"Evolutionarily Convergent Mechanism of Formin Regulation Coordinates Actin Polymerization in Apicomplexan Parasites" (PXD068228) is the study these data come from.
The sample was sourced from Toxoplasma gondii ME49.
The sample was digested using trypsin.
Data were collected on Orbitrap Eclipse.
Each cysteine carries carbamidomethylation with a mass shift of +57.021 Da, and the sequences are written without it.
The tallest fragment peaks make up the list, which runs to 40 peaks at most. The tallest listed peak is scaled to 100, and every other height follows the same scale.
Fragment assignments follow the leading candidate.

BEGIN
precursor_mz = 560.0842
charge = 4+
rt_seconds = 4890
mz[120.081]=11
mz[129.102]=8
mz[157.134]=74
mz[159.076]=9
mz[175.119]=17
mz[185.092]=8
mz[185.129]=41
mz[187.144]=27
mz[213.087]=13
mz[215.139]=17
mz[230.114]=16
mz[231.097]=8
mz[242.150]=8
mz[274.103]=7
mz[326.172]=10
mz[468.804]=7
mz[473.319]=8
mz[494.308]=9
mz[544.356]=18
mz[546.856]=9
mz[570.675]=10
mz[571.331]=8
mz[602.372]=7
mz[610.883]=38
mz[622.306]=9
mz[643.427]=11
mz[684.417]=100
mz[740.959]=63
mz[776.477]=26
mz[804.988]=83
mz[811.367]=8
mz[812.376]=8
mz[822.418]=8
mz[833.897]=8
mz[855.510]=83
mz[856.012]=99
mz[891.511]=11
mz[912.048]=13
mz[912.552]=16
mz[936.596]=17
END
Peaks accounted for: y1 +R 175.12; y4 +AVK 473.32; y5 +A 544.36; y6 +V 643.43; y9 +PPV 936.60; y9(2+) 468.80; y10(2+) +R 546.86; y11(2+) +Q 610.88; y12(2+) +F 684.42; y13(2+) +L 740.96; y13(3+) 494.31; y14(2+) +A 776.48; y15(2+) +G 804.99; y16(2+) +T 855.51; y16(3+) 570.68; y17(2+) +L 912.05; b2 +AL 185.13; y11-17(2+) 602.37; a2 157.13; internal TG 159.08; internal TL-28 187.14; internal ET-18 213.09; internal TL 215.14; internal TGA 230.11; internal ET 231.10; internal GAL 242.15; immonium F 120.08; y16(2+) isotope 856.01; y17(2+) isotope 912.55
Suggested sequence: ALETLTGALFQRPPVVAAVKR [0.99]
PTMs: none
Theoretical neutral mass: 2236.3056 Da
Precursor mass error: +0.9 ppm
Cleavages seen: 14 of 20
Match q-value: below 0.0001
Observed mass: 2236.308 Da
Residues the ladder does not order: A1-L2, E3-T4, P13-V15, A18-K20